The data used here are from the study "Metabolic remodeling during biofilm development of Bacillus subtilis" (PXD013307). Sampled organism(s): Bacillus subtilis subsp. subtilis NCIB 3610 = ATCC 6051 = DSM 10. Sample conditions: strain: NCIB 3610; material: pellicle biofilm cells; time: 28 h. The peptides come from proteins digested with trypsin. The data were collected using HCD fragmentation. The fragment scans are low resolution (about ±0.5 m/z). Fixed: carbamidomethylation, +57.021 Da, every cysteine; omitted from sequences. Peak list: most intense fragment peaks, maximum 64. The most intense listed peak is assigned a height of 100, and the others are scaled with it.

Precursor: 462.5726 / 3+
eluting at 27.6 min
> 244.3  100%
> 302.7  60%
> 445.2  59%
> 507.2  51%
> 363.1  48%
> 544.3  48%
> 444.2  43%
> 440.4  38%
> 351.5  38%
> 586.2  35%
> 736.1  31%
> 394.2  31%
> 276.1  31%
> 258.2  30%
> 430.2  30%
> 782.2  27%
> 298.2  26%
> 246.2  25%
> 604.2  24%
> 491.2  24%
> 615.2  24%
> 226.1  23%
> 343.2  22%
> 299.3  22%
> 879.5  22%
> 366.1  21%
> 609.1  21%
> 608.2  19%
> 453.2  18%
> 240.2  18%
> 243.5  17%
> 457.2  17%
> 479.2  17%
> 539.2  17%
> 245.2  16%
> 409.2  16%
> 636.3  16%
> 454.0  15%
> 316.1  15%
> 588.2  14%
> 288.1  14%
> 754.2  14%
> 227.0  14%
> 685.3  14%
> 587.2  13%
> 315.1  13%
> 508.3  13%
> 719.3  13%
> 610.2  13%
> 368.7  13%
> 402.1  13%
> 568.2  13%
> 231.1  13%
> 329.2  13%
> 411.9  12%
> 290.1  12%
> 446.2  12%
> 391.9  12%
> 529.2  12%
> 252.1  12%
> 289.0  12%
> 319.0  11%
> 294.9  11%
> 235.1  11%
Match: DADQVNQAVAQVK (fairly high)
Elemental formula: C57H96N18O22
Matched intensity: 14%
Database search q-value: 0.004
Protein match: Uncharacterized oxidoreductase YoxD (yoxD, P14802)
Protein positions: 66-78
Observed mass: 1384.696 Da
Stretches of unproven order: D1-Q4, N6-Q7, A10-Q11, V12-K13
Ion assignments:
| m/z | ion |
|---|---|
| 246.2 | y(2) |
| 430.2 | b(4) |
| 445.2 | y(4) |
| 446.2 | y(4) M+1 |
| 529.2 | b(5) |
| 544.3 | y(5) |
| 615.2 | y(6) |